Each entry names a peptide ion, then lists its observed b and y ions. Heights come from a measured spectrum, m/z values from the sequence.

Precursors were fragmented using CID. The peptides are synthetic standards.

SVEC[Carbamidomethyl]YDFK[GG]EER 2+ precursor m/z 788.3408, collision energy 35
304.162 21 y2
316.150 8 b3
411.709 1 y5²⁺
433.204 38 y3
469.222 2 y6²⁺
476.181 10 b4
550.754 6 y7²⁺
630.769 55 y8²⁺
636.764 1 b9²⁺
639.244 8 b5
675.342 47 y4
695.291 100 y9²⁺
701.285 2 b10²⁺
744.825 6 y10²⁺
754.271 22 b6
822.410 61 y5
901.340 8 b7
937.437 84 y6
1100.501 63 y7
1143.478 18 b8
1260.531 41 y8
1272.520 13 b9
1389.574 18 y9
1401.563 10 b10

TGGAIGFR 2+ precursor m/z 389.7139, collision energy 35
159.076 17 b2
175.119 11 y1
216.098 16 b3
246.650 2 y4²⁺
282.169 1 y5²⁺
287.135 55 b4
310.679 3 y6²⁺
322.187 6 y2
339.190 2 y7²⁺
379.209 100 y3
400.219 38 b5
457.241 4 b6
492.293 75 y4
563.330 14 y5
604.309 2 b7
620.352 43 y6
677.373 8 y7

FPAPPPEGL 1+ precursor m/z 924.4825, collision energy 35
415.219 4 y4
512.271 26 y5
609.324 100 y6
680.361 11 y7
736.366 5 b7
777.414 1 y8
793.388 3 b8